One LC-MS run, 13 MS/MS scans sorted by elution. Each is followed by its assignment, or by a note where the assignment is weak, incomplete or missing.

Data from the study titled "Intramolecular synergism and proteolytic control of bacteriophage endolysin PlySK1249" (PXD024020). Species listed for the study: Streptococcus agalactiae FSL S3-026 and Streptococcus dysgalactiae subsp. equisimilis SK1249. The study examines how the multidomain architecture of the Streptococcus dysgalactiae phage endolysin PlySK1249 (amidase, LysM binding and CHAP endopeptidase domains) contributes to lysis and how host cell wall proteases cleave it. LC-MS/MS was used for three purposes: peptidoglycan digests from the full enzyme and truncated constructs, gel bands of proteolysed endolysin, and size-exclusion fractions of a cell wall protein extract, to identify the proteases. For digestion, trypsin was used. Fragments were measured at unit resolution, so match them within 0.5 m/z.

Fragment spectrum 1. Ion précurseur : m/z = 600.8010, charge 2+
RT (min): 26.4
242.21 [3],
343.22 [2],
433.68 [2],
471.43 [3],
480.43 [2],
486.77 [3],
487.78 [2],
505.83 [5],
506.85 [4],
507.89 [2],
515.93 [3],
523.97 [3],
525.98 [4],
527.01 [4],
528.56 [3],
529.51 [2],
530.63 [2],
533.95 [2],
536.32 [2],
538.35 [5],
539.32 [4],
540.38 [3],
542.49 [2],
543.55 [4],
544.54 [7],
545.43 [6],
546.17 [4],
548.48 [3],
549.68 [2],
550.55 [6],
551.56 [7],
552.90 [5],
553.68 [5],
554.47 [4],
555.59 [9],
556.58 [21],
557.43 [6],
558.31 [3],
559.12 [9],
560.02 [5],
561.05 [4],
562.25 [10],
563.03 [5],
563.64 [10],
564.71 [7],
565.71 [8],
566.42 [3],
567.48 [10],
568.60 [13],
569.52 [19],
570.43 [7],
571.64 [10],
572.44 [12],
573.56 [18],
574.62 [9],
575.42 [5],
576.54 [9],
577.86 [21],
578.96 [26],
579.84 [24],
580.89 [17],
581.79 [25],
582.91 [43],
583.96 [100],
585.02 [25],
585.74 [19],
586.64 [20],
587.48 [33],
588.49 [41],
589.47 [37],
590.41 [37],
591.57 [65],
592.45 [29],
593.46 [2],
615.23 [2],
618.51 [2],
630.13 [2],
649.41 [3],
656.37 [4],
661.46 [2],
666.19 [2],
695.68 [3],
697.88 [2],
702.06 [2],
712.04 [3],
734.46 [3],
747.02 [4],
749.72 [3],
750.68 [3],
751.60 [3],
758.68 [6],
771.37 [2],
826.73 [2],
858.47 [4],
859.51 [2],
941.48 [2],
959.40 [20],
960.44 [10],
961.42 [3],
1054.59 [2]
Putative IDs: no reliable match
Precursor neutral mass: 1199.587 Da

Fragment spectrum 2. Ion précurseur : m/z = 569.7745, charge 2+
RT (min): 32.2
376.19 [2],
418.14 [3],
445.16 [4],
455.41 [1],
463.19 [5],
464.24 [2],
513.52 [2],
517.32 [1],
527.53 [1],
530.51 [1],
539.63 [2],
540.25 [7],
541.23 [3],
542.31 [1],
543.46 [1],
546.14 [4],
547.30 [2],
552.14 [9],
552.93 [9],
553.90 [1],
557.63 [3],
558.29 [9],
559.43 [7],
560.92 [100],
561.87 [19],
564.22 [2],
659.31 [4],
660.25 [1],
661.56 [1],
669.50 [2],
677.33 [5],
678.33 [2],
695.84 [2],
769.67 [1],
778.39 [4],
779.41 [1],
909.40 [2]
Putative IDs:
1) QTMTITSNDK - 0.98
Formula: C45H79N13O19S
Error: +0.8 ppm
From protein: D-alanyl-D-alanine carboxypeptidase (ykuD, A0AB74H6L7)
Precursor neutral mass: 1137.534 Da
Residues whose order the peaks leave open: Q1-M3, I5-T6, N8-K10
Fragment matches: 376.19 is y3; 463.19 is y4; 677.33 is y6; 778.39 is y7; 558.29 is b5-NH3; 560.92 is parent-H2O^2; 464.24 is y4 13C; 678.33 is y6 13C; 779.41 is y7 13C

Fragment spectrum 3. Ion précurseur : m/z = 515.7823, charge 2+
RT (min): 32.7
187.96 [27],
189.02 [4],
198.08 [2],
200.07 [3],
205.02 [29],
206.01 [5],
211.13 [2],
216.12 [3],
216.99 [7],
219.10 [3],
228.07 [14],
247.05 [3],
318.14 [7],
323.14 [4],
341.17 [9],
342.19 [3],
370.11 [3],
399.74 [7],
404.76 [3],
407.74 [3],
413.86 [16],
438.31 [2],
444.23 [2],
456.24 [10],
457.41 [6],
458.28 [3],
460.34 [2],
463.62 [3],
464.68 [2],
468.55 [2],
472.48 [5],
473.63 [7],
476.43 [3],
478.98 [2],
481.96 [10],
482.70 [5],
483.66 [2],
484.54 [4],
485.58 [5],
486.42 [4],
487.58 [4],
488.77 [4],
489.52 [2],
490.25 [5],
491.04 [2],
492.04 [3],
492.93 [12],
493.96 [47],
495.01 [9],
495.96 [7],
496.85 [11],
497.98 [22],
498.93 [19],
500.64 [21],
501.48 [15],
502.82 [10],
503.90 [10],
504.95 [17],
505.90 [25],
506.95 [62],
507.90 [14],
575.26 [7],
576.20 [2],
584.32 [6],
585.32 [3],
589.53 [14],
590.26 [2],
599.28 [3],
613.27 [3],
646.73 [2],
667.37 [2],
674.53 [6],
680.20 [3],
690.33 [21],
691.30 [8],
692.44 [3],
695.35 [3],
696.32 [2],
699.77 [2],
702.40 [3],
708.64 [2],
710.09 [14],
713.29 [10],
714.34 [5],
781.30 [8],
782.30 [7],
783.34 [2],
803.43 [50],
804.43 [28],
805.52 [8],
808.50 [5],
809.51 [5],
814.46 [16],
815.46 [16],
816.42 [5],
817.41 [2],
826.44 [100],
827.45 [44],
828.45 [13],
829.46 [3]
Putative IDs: unknown
Precursor neutral mass: 1029.550 Da

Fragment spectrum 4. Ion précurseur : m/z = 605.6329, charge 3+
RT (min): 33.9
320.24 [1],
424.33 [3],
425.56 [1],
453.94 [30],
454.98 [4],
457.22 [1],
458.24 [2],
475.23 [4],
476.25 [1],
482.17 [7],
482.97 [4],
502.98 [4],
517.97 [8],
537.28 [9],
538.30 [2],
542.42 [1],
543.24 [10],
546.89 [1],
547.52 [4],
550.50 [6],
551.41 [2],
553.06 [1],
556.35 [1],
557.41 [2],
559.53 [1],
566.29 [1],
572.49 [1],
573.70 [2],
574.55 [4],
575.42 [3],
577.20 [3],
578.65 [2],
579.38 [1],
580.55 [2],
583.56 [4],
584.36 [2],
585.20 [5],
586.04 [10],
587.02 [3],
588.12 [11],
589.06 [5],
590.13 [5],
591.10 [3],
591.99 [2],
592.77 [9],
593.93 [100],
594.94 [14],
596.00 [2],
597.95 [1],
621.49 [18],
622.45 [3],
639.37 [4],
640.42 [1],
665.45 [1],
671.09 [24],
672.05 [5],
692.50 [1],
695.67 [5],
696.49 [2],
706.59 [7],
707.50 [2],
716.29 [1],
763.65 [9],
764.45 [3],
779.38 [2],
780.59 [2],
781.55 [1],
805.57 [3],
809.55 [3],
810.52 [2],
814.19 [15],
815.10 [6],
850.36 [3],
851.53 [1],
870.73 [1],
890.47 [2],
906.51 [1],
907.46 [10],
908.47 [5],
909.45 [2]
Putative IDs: none found
Precursor neutral mass: 1813.877 Da

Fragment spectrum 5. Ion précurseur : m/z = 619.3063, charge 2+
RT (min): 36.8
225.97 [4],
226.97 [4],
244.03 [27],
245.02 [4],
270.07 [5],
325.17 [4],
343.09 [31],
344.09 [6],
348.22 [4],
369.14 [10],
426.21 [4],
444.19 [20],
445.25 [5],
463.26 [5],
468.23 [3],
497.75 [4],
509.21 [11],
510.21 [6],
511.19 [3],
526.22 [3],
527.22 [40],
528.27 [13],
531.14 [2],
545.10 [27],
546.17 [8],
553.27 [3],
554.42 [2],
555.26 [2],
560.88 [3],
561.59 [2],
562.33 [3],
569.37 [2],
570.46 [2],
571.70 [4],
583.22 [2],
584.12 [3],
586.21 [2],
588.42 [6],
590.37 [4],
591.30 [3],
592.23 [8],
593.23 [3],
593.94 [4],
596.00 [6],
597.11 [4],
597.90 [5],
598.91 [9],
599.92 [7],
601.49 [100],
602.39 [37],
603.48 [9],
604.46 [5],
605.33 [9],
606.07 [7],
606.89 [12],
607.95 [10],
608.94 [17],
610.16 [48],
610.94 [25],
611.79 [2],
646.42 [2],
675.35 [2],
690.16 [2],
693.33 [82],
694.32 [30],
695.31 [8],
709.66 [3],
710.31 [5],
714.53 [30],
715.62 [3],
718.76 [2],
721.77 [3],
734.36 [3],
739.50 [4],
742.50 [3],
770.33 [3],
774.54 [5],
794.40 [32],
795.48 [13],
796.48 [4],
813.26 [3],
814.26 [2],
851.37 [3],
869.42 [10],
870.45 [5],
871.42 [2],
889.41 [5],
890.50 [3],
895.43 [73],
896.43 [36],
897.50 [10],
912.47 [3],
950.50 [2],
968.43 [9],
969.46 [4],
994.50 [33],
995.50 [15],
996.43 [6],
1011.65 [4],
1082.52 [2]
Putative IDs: not identified
Precursor neutral mass: 1236.598 Da

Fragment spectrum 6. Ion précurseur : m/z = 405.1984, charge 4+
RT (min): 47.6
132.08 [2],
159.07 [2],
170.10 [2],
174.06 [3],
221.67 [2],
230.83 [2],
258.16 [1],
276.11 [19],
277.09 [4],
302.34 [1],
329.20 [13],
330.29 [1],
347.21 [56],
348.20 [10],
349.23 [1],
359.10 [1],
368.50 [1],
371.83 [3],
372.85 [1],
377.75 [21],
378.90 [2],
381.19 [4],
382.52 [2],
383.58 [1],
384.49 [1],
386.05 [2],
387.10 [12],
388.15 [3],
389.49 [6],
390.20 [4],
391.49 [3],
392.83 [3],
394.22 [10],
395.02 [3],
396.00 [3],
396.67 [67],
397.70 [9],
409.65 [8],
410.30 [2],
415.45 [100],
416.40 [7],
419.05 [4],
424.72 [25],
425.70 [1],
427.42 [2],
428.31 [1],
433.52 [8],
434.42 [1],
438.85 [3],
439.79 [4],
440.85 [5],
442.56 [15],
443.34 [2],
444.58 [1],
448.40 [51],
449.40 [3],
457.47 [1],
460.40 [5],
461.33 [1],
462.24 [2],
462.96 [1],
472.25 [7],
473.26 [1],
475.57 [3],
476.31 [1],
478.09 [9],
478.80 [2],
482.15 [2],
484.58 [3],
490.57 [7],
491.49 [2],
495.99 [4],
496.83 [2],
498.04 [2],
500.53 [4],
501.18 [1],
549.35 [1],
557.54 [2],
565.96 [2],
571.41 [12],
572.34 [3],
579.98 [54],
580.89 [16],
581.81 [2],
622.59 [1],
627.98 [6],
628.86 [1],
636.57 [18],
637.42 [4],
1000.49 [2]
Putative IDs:
1) EKYVPNGGPWGGDGGK - 0.50
2) another sequence or form - 0.50
Precursor neutral mass: 1616.764 Da
Fragment matches: 387.10 is y8^2; 415.45 is y9^2; 159.07 is immonium W

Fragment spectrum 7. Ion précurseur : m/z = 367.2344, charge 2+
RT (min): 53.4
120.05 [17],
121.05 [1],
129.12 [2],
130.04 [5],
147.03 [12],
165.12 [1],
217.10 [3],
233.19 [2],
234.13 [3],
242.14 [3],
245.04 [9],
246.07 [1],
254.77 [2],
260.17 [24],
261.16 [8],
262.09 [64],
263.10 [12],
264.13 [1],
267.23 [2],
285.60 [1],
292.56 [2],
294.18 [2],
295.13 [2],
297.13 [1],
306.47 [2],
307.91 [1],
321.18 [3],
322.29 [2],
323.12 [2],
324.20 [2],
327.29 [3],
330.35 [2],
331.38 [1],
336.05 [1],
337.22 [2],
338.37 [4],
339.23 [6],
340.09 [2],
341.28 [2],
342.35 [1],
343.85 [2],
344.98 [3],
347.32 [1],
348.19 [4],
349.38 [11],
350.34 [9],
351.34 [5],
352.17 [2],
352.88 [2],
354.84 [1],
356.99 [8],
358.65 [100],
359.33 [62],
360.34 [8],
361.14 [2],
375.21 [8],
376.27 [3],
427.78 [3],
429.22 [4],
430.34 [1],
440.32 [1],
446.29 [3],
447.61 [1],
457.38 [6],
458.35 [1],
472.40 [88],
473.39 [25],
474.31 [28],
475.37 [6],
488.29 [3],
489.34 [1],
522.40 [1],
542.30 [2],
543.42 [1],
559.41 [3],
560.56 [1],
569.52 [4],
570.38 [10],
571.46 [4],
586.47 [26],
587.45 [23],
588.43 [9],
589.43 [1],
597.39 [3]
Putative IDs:
1) FGGLLVK - 0.50
2) another sequence or form - 0.50
Precursor neutral mass: 732.454 Da
Fragment matches: 147.03 is y1; 359.33 is y3; 472.40 is y4; 586.47 is y6; 262.09 is b3; 375.21 is b4; 488.29 is b5; 341.28 is y3-H2O; 234.13 is a3; 559.41 is a6; 358.65 is parent-H2O^2; 360.34 is y3 13C; 376.27 is b4 13C; 473.39 is y4 13C

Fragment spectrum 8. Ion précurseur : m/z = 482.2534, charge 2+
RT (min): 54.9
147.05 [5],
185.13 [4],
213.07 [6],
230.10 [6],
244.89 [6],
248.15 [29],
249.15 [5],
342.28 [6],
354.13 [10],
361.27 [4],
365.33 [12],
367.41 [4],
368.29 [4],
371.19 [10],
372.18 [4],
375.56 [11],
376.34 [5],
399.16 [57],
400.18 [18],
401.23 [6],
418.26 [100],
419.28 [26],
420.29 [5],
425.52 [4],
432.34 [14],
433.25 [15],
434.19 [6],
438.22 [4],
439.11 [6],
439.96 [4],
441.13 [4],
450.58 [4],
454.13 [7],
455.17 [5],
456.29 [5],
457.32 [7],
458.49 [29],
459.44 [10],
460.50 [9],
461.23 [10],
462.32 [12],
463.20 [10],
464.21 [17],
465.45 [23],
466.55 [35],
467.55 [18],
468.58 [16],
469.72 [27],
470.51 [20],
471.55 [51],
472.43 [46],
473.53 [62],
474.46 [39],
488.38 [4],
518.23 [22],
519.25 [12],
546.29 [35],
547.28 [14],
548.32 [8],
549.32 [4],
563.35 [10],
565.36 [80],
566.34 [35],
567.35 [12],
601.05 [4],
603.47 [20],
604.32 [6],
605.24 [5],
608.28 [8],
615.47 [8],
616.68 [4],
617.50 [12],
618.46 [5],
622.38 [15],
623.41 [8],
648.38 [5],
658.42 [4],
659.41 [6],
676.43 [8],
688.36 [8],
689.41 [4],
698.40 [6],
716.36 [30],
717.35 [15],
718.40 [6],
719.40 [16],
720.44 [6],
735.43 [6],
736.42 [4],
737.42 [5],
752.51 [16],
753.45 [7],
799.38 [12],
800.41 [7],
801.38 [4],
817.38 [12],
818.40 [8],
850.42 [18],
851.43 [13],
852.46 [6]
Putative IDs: unknown
Precursor neutral mass: 962.492 Da

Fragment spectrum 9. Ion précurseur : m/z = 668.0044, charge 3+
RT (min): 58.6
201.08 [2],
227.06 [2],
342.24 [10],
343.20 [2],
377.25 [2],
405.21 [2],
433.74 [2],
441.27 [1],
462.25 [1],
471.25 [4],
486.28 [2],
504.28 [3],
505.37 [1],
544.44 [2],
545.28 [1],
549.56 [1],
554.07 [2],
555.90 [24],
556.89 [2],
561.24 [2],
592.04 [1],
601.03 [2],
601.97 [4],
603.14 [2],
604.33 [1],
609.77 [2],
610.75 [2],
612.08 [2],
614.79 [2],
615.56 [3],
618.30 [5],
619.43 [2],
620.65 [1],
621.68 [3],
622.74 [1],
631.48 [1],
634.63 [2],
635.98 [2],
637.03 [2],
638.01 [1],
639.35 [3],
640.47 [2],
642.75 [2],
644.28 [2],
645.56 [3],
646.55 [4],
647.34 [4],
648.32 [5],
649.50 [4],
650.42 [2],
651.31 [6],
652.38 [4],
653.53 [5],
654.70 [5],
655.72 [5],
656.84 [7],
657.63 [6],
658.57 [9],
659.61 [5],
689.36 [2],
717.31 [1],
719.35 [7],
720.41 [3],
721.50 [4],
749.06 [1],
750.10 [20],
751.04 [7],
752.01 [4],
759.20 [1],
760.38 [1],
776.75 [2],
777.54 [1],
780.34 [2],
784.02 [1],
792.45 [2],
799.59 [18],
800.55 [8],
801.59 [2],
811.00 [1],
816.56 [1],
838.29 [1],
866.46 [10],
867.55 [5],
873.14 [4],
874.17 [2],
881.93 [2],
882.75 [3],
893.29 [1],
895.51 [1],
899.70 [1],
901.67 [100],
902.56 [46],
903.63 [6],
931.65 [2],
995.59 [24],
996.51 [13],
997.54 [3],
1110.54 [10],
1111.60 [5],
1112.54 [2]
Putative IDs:
1) TVGFVGGM[Oxidation]ESEVITRFEK - 0.90
Formula: C88H140N22O29S
Error: +1.8 ppm
Precursor neutral mass: 2000.991 Da
Residues whose order the peaks leave open: T1-V2, M8-E11, V12-K18
Fragment matches: 721.50 is y12^2; 750.10 is y13^2; 799.59 is y14^2; 873.14 is y15^2; 901.67 is y16^2; 504.28 is b5; 618.30 is b7; 1110.54 is b11; 555.90 is b11^2; 1111.60 is b11 13C

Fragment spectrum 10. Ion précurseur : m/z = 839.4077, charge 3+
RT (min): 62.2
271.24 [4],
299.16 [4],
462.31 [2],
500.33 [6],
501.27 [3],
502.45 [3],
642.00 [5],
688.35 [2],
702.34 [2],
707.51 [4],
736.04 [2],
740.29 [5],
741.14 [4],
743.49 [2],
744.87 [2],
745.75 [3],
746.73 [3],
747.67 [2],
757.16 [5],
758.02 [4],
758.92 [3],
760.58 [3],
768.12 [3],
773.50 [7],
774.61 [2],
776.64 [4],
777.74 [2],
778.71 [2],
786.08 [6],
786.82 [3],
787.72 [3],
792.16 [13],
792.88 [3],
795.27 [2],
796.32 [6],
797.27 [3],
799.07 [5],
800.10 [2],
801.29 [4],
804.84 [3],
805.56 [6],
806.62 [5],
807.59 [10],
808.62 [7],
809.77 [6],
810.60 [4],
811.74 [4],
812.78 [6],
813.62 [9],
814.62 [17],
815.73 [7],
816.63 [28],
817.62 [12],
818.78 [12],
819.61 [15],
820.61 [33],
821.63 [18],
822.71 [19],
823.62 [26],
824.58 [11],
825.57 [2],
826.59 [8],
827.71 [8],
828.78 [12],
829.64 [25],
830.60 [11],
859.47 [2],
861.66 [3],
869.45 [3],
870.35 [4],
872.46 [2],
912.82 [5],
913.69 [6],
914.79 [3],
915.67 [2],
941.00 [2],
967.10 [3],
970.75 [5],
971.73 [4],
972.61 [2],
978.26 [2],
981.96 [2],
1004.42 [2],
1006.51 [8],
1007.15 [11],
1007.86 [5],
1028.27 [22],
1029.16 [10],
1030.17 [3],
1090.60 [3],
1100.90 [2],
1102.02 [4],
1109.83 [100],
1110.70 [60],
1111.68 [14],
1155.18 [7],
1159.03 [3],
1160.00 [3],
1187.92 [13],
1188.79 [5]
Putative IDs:
1) AAGVYDNSIIVMYGDHYGISNTR - 0.85
2) another sequence or form - 0.15
Formula: C110H166N30O36S
Error: +8.4 ppm
Precursor neutral mass: 2515.201 Da
Residues whose order the peaks leave open: G3-V4, D6-I9, V11-R23
Fragment matches: 813.62 is y14^2; 1028.27 is y18^2; 1109.83 is y19^2; 1187.92 is y21^2; 792.16 is y21^3; 299.16 is b4; 462.31 is b5; 1004.42 is b10

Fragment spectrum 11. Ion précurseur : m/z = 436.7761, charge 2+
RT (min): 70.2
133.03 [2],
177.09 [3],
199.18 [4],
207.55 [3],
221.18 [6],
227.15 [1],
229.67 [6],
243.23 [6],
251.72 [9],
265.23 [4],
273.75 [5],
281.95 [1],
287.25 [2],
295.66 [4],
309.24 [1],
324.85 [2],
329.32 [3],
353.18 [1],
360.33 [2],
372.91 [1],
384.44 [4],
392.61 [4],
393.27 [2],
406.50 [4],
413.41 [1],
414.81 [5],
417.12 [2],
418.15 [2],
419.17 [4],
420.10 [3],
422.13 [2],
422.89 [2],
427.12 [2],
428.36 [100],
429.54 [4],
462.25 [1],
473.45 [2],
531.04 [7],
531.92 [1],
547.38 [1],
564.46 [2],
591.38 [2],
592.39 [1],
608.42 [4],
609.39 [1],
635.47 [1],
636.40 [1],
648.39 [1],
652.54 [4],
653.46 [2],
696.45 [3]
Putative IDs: unassigned
Precursor neutral mass: 871.538 Da

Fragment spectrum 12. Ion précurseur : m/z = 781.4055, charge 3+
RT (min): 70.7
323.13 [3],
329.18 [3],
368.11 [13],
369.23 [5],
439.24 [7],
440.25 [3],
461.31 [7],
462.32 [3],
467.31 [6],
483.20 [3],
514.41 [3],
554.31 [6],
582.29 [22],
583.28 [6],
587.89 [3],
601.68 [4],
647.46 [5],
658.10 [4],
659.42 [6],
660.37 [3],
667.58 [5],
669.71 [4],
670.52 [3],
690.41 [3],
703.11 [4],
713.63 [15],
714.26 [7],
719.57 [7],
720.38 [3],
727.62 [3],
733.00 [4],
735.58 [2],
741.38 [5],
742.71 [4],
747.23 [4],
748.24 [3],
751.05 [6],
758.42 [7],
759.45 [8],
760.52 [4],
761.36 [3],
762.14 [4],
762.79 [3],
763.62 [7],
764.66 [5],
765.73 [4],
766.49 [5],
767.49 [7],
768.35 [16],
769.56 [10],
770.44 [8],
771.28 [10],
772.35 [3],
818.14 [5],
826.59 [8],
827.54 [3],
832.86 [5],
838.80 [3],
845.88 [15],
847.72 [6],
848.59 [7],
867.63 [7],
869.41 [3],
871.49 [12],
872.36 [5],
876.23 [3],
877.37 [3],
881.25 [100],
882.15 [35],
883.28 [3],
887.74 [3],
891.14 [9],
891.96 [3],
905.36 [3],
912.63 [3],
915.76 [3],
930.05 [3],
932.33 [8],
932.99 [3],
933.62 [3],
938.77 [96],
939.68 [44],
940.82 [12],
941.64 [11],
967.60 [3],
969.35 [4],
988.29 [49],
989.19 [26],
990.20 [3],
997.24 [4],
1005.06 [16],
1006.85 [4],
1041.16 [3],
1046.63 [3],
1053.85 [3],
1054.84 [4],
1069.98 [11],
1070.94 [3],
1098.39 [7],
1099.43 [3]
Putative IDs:
1) FGYVDPIIVNEDLTVIGGHQR - 0.90
Formula: C106H164N28O32
Error: -5.1 ppm
Precursor neutral mass: 2341.195 Da
Residues whose order the peaks leave open: F1-G2, P6-T14, V15-R21
Fragment matches: 766.49 is y7; 881.25 is y16^2; 938.77 is y17^2; 988.29 is y18^2; 1069.98 is y19^2; 713.63 is y19^3; 368.11 is b3; 467.31 is b4; 582.29 is b5; 583.28 is b5 13C

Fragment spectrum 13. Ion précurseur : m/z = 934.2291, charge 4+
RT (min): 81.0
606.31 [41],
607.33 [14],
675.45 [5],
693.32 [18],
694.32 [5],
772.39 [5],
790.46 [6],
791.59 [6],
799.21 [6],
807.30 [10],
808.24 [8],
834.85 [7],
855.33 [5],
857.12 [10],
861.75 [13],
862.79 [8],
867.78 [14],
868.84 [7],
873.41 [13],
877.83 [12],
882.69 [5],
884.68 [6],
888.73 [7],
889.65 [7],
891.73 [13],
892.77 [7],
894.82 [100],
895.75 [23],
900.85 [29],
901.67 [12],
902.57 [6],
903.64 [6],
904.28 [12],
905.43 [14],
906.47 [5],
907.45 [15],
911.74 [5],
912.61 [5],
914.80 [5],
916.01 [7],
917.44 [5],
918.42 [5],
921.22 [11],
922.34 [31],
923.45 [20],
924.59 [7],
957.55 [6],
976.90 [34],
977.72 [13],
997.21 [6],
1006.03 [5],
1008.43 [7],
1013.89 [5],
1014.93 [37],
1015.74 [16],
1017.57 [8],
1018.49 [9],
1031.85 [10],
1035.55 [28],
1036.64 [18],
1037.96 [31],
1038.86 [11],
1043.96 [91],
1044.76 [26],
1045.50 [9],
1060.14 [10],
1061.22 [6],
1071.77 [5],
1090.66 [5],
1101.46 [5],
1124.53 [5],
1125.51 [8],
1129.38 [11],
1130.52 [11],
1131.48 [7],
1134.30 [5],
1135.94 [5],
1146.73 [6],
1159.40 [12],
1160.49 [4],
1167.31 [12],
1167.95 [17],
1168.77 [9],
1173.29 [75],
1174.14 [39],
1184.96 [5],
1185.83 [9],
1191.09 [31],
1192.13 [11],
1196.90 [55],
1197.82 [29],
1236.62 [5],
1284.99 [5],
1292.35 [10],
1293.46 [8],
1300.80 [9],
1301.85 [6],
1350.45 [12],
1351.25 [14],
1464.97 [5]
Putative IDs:
1) LDDWLQKPSEKPYSIILDLDETVLDNSPYQAK - 0.98
Formula: C169H261N39O56
Error: +2.6 ppm
Precursor neutral mass: 3732.887 Da
Residues whose order the peaks leave open: L1-I16, L17-D18, L19-D20, E21-T22, P28-Q30
Fragment matches: 606.31 is y5; 693.32 is y6; 807.30 is y7; 922.34 is y8; 1035.55 is y9; 957.55 is b16^2; 1071.77 is b18^2; 1185.83 is b20^2; 1300.80 is b22^2; 1350.45 is b23^2; 976.90 is b25^3; 1043.96 is b27^3; 1173.29 is b30^3; 1196.90 is b31^3; 905.43 is y8-NH3; 1017.57 is y9-H2O; 1018.49 is y9-NH3; 900.85 is b15^2 or b23^3; 1014.93 is b26^3 or y18-H2O^2; 607.33 is y5 13C; 694.32 is y6 13C; 906.47 is y8-NH3 13C; 923.45 is y8 13C; 1036.64 is y9 13C